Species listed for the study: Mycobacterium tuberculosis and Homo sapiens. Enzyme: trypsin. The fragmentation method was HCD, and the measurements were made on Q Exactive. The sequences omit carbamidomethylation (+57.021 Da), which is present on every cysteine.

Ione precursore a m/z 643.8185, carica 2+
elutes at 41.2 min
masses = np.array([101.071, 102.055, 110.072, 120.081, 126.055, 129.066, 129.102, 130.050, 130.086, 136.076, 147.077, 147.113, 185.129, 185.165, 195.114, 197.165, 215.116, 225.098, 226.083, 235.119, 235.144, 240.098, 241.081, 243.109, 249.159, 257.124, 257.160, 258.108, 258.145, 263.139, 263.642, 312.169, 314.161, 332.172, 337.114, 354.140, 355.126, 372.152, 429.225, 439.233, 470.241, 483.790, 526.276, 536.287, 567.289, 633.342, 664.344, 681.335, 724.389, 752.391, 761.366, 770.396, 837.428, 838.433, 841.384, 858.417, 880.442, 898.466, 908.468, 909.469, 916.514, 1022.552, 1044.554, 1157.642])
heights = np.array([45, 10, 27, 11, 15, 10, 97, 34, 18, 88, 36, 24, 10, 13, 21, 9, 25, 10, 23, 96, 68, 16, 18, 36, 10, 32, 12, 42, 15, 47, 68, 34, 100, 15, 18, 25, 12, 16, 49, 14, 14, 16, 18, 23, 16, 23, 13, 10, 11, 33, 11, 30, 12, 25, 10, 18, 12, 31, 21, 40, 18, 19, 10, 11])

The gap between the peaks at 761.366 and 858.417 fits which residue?
The residue matching the gap of 97.051 is proline (P), residue mass 97.053.

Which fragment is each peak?
314.161: b3-H2O
235.119: b2
263.642: b5 2+
429.225: b4
101.071: imm(Q)
258.108: y2-NH3
147.077: y1
243.109: int QN
312.169: b6 2+
130.050: y1-NH3
752.391: b7-H2O
257.124: y2-H2O
898.466: b8
770.396: b7
110.072: imm(H)
215.116: int QN-CO
536.287: int PPPPF
633.342: int PPPPPF
195.114: int PP
858.417: y7
526.276: b5
372.152: y3-NH3
567.289: int PPPFQ
332.172: b3
439.233: int PPPF
470.241: int PPFQ
664.344: int PPPPFQ
880.442: b8-H2O
761.366: y6
120.081: imm(F)
681.335: int PPPFQN
129.066: y1-H2O
841.384: y7-NH3

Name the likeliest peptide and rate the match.
HPPPPPFQNQQ [99%]

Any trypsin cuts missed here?
Missed sites: 0.

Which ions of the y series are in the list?
y1, y6 and y7.

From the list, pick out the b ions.
b2, b3, b4, b5, b6, b7 and b8.

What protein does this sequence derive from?
Proline-rich protein 4 (PRR4, Q16378, Homo sapiens), residues 82 to 92.